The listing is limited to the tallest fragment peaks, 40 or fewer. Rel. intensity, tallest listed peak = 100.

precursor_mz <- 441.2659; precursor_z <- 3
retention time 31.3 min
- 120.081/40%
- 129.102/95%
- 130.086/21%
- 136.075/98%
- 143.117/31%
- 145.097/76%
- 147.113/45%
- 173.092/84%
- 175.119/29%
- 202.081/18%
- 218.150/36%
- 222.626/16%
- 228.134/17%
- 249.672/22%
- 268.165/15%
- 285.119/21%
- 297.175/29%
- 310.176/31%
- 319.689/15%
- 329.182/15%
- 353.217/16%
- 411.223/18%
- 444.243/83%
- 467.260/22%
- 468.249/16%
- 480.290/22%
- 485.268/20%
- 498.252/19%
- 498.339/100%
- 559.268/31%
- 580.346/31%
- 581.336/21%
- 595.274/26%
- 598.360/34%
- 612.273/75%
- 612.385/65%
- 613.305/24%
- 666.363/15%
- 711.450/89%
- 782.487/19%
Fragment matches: y1 +K at 147.113, y4 +PVH at 480.290, b3++ +KTD at 173.092, b4 +V at 444.243, b4++ at 222.626, y1-H2O at 129.102, y1-NH3 at 130.086
Ranking:
1) KTDVVSLVPVHK: 0.90
PTMs: none; Error: -0.5 ppm; Cleavages seen: 4 of 11; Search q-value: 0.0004; Precursor neutral mass: 1320.776 Da

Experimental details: Organism of origin: Arabidopsis thaliana. The sample was digested using trypsin. Instrument = Orbitrap Exploris 480; fragmentation = HCD.